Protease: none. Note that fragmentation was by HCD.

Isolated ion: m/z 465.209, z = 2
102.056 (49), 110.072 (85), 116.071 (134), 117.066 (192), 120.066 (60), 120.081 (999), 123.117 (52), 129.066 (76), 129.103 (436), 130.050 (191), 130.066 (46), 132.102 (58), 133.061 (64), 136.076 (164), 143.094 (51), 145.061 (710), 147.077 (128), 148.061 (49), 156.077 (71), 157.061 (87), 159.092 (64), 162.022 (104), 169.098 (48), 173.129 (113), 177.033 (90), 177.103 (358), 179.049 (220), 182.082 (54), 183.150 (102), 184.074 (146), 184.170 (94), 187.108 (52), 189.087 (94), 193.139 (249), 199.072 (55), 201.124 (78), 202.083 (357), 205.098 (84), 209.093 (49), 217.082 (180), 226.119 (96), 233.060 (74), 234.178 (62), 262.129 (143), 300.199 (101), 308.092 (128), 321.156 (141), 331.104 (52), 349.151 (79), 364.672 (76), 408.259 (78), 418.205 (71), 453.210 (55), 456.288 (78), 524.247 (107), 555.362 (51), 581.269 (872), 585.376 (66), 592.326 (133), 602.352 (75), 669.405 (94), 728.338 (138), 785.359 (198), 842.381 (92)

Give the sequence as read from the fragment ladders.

Precursor at m/z 465.209 and 2+, hence neutral mass 928.403 Da.

The y ions, taken from the C-terminus, build up from water plus a proton (19.018):
y1 182.082: +163.064 = Y
y3 453.210: +271.128 = a gap, perhaps D + R
y4 524.247: +71.037 = A
y5 581.269: +57.022 = G
y6 728.338: +147.069 = F
y7 785.359: +57.021 = G
y8 842.381: +57.022 = G
Last y ion to whole peptide (MH+): 87.03 = S

Reading the b ions from the N-terminus, with a proton (1.007) as the start:
b2 145.061: +144.054 = a gap, perhaps G + S
b3 202.083: +57.022 = G
b4 349.151: +147.068 = F

Result: SGGFGA{271.128}Y, incomplete where a mass is shown.

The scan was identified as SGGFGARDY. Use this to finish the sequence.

The gap of 271.128 is RD, calculated 271.128.
Calculated mass 928.404 Da; observed 928.403 Da.

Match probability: 99%
Marked peaks:
120.081 imm F
581.269 y5
145.061 b2
177.103 internal-GF-CO
202.083 b3
785.359 y7
117.066 a2
136.076 imm Y
184.074 b3-H2O
321.156 a4
728.338 y6
524.247 y4
842.381 y8
205.098 internal-GF
349.151 b4
364.672 y6++
129.066 internal-GA
453.210 y3
182.082 y1